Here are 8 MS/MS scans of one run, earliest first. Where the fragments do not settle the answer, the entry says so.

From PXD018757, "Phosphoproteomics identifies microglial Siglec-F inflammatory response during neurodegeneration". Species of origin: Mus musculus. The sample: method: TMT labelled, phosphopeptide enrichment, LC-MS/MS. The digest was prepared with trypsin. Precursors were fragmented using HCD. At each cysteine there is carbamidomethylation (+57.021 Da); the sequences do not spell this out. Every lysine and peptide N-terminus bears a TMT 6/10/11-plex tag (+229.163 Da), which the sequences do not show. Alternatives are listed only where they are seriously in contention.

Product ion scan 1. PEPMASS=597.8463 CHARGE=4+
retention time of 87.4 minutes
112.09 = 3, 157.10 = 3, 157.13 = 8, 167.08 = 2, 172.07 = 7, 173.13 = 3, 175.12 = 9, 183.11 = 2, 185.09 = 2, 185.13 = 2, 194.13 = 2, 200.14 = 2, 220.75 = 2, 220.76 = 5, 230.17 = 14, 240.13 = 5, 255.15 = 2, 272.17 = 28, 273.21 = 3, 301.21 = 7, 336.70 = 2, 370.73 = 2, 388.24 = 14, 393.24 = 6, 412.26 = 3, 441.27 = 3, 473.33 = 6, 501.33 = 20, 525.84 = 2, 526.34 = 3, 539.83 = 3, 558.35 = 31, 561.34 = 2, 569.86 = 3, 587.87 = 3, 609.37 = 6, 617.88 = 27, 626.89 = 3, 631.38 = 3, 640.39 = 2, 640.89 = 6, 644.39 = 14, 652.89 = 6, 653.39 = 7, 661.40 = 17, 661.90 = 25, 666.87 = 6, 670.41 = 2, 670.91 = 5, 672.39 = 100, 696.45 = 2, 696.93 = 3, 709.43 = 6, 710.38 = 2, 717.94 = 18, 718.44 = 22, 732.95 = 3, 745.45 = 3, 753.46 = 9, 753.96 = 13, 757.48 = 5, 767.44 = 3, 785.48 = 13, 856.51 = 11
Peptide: ASIGNIALSPSPVRKS[+79.9663]PR - 90%; else ASIGNIALSPS[+79.9663]PVRKSPR - 5%
Positional isomers that this scan does not fully resolve.
Fragment matches (first sequence): 175.12 (y1+) | 272.17 (y2+) | 666.87 (y9++) | 710.38 (y10++) | 301.21 (b1+) | 388.24 (b2+) | 501.33 (b3+) | 558.35 (b4+) | 672.39 (b5+) | 785.48 (b6+) | 856.51 (b7+) | 255.15 (y2-NH3+) | 525.84 (y7-H3PO4++) | 617.88 (y9-H3PO4++) | 661.40 (y10-H3PO4++) | 717.94 (y11-H3PO4++) | 753.46 (y12-H3PO4++) | 273.21 (a1+) | 473.33 (a3+) | 644.39 (a5+) | 757.48 (a6+) | 157.10 (internal-SP-CO) | 157.13 (internal-IA-CO) | 167.08 (internal-SP-H2O) | 172.07 (internal-GN) | 185.09 (internal-SP) | 185.13 (internal-IA) | 412.26 (internal-NIAL) | 112.09 (immonium R-NH3) | 230.17 (whole tag) | 526.34 (y7-H3PO4++ isotope) | 661.90 (y10-H3PO4++ isotope) | 718.44 (y11-H3PO4++ isotope) | 753.96 (y12-H3PO4++ isotope)

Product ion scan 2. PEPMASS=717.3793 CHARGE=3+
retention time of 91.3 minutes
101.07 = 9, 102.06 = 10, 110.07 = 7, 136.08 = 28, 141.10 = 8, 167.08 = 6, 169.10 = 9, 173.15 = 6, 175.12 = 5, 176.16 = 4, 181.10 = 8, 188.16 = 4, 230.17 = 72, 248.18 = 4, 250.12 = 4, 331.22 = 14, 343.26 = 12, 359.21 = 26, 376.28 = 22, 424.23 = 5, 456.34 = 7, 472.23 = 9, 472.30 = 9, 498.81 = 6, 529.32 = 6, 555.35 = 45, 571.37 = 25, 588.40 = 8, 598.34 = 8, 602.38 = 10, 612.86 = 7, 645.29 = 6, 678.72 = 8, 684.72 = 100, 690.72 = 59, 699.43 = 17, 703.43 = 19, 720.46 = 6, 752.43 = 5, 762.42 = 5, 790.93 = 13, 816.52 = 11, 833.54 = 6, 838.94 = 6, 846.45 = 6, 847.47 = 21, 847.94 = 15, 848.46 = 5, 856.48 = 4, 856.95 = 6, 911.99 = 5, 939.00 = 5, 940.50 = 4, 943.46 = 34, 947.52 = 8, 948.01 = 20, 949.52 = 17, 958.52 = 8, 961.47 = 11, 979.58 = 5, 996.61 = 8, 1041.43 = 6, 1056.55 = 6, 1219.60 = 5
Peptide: ELGS[+79.9663]TEDIYITSRK - 70%; else ELGST[+79.9663]EDIYITSRK - 25%
Positional isomers that this scan does not fully resolve.
Fragment matches (first sequence): 376.28 (y1+) | 720.46 (y4+) | 833.54 (y5+) | 996.61 (y6+) | 498.81 (y6++) | 555.35 (y7++) | 612.86 (y8++) | 359.21 (b1+) | 472.30 (b2+) | 529.32 (b3+) | 1041.43 (b7+) | 602.38 (y3-NH3+) | 703.43 (y4-NH3+) | 816.52 (y5-NH3+) | 979.58 (y6-NH3+) | 762.42 (y11-H3PO4++) | 790.93 (y12-H3PO4++) | 847.47 (y13-H3PO4++) | 598.34 (b4-H3PO4+) | 943.46 (b7-H3PO4+) | 1056.55 (b8-H3PO4+) | 1219.60 (b9-H3PO4+) | 838.94 (b13-H3PO4++) | 331.22 (a1+) | 684.72 (prec-H3PO4+++) | 102.06 (immonium E) | 136.08 (immonium Y) | 230.17 (whole tag)

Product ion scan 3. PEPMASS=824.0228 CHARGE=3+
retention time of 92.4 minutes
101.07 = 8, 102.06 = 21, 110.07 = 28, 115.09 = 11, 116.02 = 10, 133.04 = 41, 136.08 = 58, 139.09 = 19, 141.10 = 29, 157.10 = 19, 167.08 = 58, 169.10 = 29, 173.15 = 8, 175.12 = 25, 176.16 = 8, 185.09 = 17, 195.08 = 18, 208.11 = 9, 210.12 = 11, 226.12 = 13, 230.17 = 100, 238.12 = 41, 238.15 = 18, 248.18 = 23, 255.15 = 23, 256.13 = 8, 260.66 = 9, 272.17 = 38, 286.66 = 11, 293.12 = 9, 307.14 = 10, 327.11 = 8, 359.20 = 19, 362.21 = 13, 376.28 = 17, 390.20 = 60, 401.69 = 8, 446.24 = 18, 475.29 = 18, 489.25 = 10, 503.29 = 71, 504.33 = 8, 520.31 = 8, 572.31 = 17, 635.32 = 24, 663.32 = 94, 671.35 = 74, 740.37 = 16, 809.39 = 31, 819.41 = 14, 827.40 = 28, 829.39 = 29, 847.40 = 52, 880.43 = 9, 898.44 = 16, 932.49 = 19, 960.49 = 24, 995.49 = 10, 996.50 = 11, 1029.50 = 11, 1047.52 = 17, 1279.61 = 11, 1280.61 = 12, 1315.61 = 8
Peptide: CICPSLSYS[+79.9663]PASS[+79.9663]PQSSPR - 90%
Fragment matches: 175.12 (y1+) | 272.17 (y2+) | 359.20 (y3+) | 446.24 (y4+) | 671.35 (y6+) | 390.20 (b1+) | 503.29 (b2+) | 663.32 (b3+) | 847.40 (b5+) | 960.49 (b6+) | 1047.52 (b7+) | 255.15 (y2-NH3+) | 740.37 (y7-H3PO4+) | 827.40 (y8-H3PO4+) | 898.44 (y9-H3PO4+) | 995.49 (y10-H3PO4+) | 829.39 (b5-H2O+) | 1029.50 (b7-H2O+) | 1279.61 (b9-H3PO4+) | 362.21 (a1+) | 475.29 (a2+) | 635.32 (a3+) | 819.41 (a5+) | 932.49 (a6+) | 141.10 (internal-PA-CO) | 157.10 (internal-PS-CO) | 167.08 (internal-PS-H2O) | 169.10 (internal-PA) | 185.09 (internal-PS) | 226.12 (internal-PQ) | 238.12 (internal-PAS-H2O) | 256.13 (internal-PAS) | 101.07 (immonium Q) | 133.04 (immonium C(cam)) | 136.08 (immonium Y) | 230.17 (whole tag) | 996.50 (y10-H3PO4+ isotope) | 1280.61 (b9-H3PO4+ isotope)

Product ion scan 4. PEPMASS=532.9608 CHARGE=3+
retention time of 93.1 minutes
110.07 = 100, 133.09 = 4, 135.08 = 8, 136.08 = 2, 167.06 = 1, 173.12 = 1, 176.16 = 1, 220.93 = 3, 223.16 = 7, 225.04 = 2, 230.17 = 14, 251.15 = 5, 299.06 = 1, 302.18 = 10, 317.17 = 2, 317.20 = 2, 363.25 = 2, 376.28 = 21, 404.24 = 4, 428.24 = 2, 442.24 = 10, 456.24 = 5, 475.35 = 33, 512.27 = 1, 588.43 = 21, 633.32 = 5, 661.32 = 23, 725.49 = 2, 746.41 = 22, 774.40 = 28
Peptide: SSMS[+79.9663]GLHLVK - 95%
Fragment matches: 376.28 (y1+) | 475.35 (y2+) | 588.43 (y3+) | 725.49 (y4+) | 363.25 (y4++) | 317.20 (b1+) | 404.24 (b2+) | 661.32 (b5-H3PO4+) | 774.40 (b6-H3PO4+) | 456.24 (b7-H3PO4++) | 223.16 (internal-LH-CO) | 251.15 (internal-LH) | 110.07 (immonium H) | 230.17 (whole tag)

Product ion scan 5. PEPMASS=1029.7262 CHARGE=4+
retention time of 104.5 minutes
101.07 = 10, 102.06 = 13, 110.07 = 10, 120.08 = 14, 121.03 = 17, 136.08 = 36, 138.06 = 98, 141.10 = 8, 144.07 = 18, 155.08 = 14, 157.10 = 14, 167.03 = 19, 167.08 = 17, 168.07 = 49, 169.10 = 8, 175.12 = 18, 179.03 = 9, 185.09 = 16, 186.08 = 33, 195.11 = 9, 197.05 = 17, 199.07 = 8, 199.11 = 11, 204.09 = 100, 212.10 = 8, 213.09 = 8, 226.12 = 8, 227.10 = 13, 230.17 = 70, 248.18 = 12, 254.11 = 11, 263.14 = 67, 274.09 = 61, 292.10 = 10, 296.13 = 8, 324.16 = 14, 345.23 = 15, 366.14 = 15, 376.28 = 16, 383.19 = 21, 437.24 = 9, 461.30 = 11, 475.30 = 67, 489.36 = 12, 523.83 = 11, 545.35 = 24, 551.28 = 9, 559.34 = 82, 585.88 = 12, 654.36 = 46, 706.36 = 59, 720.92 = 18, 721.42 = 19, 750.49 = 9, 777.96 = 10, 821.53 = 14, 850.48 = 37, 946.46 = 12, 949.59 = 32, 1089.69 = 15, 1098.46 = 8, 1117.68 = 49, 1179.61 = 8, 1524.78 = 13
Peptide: none found

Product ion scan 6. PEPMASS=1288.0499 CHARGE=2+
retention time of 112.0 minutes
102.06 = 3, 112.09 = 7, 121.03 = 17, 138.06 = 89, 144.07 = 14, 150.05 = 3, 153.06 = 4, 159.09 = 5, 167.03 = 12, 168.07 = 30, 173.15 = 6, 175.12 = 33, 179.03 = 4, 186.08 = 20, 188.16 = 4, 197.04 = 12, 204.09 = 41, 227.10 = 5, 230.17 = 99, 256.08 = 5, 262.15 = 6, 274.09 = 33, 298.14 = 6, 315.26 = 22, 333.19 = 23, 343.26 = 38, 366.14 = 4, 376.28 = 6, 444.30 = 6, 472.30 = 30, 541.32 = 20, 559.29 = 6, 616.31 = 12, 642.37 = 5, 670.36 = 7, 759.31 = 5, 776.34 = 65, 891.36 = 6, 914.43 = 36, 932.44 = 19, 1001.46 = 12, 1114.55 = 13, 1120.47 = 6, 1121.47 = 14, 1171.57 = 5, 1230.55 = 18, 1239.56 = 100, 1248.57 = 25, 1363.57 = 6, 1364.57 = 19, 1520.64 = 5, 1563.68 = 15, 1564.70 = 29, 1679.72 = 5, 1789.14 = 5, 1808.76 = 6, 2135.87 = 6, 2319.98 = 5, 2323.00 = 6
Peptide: LES[+79.9663]EEDSIGWGTADCGPEASR - 98%
Fragment matches: 175.12 (y1+) | 262.15 (y2+) | 333.19 (y3+) | 559.29 (y5+) | 616.31 (y6+) | 776.34 (y7+) | 891.36 (y8+) | 1120.47 (y11+) | 1363.57 (y13+) | 1563.68 (y15+) | 343.26 (b1+) | 472.30 (b2+) | 759.31 (y7-NH3+) | 541.32 (b3-H3PO4+) | 670.36 (b4-H3PO4+) | 914.43 (b6-H3PO4+) | 1001.46 (b7-H3PO4+) | 1114.55 (b8-H3PO4+) | 1171.57 (b9-H3PO4+) | 315.26 (a1+) | 444.30 (a2+) | 298.14 (internal-PEA) | 102.06 (immonium E) | 112.09 (immonium R-NH3) | 159.09 (immonium W) | 230.17 (whole tag)

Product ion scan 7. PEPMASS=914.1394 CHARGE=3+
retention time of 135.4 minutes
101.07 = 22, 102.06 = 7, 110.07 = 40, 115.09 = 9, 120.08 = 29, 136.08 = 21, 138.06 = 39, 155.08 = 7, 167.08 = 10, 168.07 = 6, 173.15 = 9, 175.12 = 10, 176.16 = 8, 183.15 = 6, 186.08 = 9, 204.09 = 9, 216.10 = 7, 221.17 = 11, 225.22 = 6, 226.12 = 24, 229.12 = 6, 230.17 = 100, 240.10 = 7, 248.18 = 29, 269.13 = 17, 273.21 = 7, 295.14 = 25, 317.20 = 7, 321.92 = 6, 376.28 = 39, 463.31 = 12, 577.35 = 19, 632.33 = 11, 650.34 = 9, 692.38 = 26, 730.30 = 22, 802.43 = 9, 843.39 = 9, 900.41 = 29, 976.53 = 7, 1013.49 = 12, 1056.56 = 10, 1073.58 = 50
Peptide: S[+79.9663]FADIGILASPQSAPGNLDNSK - 90%
Fragment matches: 376.28 (y1+) | 463.31 (y2+) | 577.35 (y3+) | 692.38 (y4+) | 976.53 (y7+) | 1073.58 (y8+) | 730.30 (b4+) | 843.39 (b5+) | 900.41 (b6+) | 1013.49 (b7+) | 1056.56 (y8-NH3+) | 632.33 (b4-H3PO4+) | 802.43 (b6-H3PO4+) | 226.12 (internal-APG) | 269.13 (internal-PGN) | 101.07 (immonium Q) | 120.08 (immonium F) | 230.17 (whole tag)

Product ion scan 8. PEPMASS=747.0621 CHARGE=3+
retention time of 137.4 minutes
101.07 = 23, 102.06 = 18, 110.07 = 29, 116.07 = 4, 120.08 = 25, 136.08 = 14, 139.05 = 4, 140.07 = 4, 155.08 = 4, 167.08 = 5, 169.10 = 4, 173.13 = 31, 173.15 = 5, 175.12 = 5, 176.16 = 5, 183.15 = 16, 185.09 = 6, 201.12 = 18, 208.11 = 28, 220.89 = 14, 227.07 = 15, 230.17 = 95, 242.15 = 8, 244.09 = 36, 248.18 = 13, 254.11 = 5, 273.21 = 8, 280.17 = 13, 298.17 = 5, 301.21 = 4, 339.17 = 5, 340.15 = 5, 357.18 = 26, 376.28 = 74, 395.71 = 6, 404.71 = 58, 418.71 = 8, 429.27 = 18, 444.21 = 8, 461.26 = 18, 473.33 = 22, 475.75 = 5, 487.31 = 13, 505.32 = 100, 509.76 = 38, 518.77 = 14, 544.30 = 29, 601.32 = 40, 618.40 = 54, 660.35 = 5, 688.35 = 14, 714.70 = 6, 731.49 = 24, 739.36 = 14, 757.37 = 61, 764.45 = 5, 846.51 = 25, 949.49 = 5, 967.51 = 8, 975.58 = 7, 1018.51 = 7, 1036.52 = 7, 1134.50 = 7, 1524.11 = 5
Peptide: AQDGSS[+79.9663]PLSLQDLIEK - 98%
Fragment matches: 376.28 (y1+) | 505.32 (y2+) | 618.40 (y3+) | 731.49 (y4+) | 846.51 (y5+) | 301.21 (b1+) | 429.27 (b2+) | 544.30 (b3+) | 601.32 (b4+) | 688.35 (b5+) | 487.31 (y2-H2O+) | 757.37 (b6-H3PO4+) | 967.51 (b8-H3PO4+) | 1134.50 (b9-H2O+) | 273.21 (a1+) | 660.35 (a5+) | 280.17 (internal-PLS-H2O) | 298.17 (internal-PLS) | 357.18 (internal-LQD) | 444.21 (internal-SLQD) | 101.07 (immonium Q) | 102.06 (immonium E) | 230.17 (whole tag)